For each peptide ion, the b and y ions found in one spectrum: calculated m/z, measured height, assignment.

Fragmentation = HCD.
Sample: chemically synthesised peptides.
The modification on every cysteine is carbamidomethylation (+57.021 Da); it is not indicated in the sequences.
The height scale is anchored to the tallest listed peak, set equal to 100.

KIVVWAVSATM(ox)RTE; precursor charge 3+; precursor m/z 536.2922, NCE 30
697.44 (100) b6;
811.36 (72) y7;
653.29 (45) y5;
724.33 (28) y6;
796.51 (21) b7;
626.40 (19) b5;
552.24 (18) y4;
327.15 (12) y5++;
148.06 (10) y1;
440.32 (9) b4;
405.21 (8) y3;
910.43 (8) y8;
349.22 (7) b6++;
341.25 (5) b3;
362.67 (5) y6++;
406.18 (5) y7++;
313.70 (4) b5++;
455.72 (4) y8++;
883.54 (4) b8;
442.27 (3) b8++;
249.11 (2) y2;
398.76 (2) b7++;
981.47 (2) y9;
242.19 (1) b2;
679.88 (1) b12++

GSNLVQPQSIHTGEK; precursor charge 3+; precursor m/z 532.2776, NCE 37
996.51 (100) y9;
498.76 (64) y9++;
571.28 (57) y5;
771.40 (53) y7;
434.22 (40) y4;
259.10 (38) b3;
899.46 (19) y8;
333.18 (16) y3;
147.11 (15) y1;
372.19 (15) b4;
145.06 (14) b2;
684.37 (14) y6;
276.16 (3) y2;
471.26 (2) b5;
1124.57 (2) y10

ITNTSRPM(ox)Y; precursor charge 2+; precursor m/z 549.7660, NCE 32
884.39 (100) y7;
985.44 (58) y8;
770.35 (47) y6;
669.30 (38) y5;
215.14 (31) b2;
426.17 (20) y3;
182.08 (9) y1;
582.27 (8) y4;
673.36 (8) b6;
459.23 (6) b8++;
329.12 (2) y2;
430.23 (2) b4;
329.18 (1) b3;
917.45 (1) b8

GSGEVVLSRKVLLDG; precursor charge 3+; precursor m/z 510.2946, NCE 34
692.91 (100) y13++;
599.88 (82) y11++;
145.06 (72) b2;
550.35 (59) y10++;
191.07 (33) y2;
1000.61 (31) y9;
664.40 (30) y12++;
500.81 (24) y9++;
887.53 (20) y8;
304.15 (14) y3;
1099.68 (13) y10;
444.27 (12) y8++;
331.12 (9) b4;
417.23 (8) y4;
1198.75 (5) y11;
202.08 (3) b3;
430.19 (3) b5;
644.40 (3) y6

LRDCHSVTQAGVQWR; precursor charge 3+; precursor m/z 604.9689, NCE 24
584.78 (100) b10++;
645.35 (88) y5;
549.26 (75) b9++;
716.38 (75) y6;
945.49 (75) y8;
385.17 (62) b6++;
434.71 (62) b7++;
485.23 (50) b8++;
844.44 (38) y7;
341.66 (25) b5++;
489.26 (25) y3;
613.29 (25) b11++;
868.41 (25) b7;
473.25 (12) y8++;
682.31 (12) b5;
769.34 (12) b6

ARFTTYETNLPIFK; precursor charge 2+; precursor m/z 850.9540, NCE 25
504.32 (100) y4;
1197.59 (88) b10;
294.18 (76) y2;
1407.73 (39) b12;
147.11 (22) y1;
1084.51 (21) b9;
869.42 (19) b7;
599.30 (17) b10++;
647.82 (17) b11++;
832.49 (13) y7;
617.40 (11) y5;
1554.80 (11) b13;
704.37 (9) b12++;
777.90 (9) b13++;
970.46 (8) b8;
228.15 (7) b2;
542.76 (6) b9++;
740.37 (5) b6;
961.54 (5) y8;
1473.76 (3) y12;
731.45 (2) y6;
815.44 (2) y13++;
1124.60 (2) y9

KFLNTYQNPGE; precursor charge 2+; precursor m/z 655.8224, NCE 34
302.13 (100) y3;
1009.51 (17) b8;
895.47 (10) b7;
205.08 (8) y2;
767.41 (8) b6;
148.06 (7) y1;
416.18 (6) y4;
604.35 (6) b5;
389.25 (5) b3;
503.30 (3) b4;
276.17 (2) b2;
505.26 (2) b8++

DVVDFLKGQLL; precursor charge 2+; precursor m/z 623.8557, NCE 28
215.10 (100) b2;
933.54 (52) y8;
1032.61 (33) y9;
1002.53 (29) b9;
818.51 (26) y7;
671.45 (24) y6;
245.19 (23) y2;
558.36 (23) y5;
314.17 (18) b3;
132.10 (16) y1;
689.35 (14) b6;
429.20 (13) b4;
576.27 (9) b5;
1115.61 (6) b10;
516.81 (4) y9++;
501.77 (3) b9++;
409.76 (2) y7++;
430.27 (2) y4;
874.47 (2) b8